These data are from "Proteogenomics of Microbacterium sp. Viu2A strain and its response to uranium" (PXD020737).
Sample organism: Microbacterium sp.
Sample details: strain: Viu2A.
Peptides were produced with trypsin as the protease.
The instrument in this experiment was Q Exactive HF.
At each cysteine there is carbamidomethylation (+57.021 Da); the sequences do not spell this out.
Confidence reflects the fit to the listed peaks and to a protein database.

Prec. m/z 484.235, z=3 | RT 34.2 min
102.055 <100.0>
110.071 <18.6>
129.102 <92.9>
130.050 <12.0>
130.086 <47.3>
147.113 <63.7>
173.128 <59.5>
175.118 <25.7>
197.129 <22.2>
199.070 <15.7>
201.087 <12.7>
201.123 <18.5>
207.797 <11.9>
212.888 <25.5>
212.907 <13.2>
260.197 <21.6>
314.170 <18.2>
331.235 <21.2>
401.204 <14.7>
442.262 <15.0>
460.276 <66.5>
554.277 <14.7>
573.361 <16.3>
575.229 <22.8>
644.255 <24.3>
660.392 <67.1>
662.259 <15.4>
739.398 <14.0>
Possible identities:
1. KSEDDSESIEALK, 0.99
Formula: C59H99N15O27
Share of listed intensity explained: 80%
Bonds covered: 8 of 12
Neutral mass: 1449.683 Da
Peak labels: 102.055 = E immonium, 129.102 = y1-18, 130.086 = y1-17, 147.113 = y1, 173.128 = internal SI-28, 201.087 = internal EA, 201.123 = internal SI, 260.197 = y2, 314.170 = internal IEA, 331.235 = y3, 401.204 = internal SIEA, 442.262 = y4-18, 460.276 = y4, 573.361 = y5, 575.229 = b5, 644.255 = b6-18, 660.392 = y6, 662.259 = b6